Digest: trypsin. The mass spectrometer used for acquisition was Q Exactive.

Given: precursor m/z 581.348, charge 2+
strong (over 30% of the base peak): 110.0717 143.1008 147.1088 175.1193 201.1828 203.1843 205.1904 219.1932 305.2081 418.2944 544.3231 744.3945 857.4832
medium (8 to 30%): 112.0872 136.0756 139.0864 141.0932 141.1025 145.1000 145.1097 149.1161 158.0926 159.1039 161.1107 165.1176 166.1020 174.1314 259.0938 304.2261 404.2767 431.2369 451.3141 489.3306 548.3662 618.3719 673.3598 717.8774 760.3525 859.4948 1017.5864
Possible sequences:
  (itraq8)-LAELQQR: 0.50
  (itraq8)-IAELQQR: 0.50
Fragment assignments, taking the likeliest candidate:
Imm-R-NH3: 112.0872
y1-NH3: 158.0926
y1: 175.1193
b1: 418.2944
y3: 431.2369
b2: 489.3306
y4: 544.3231
b3: 618.3719
y5: 673.3598
y6: 744.3945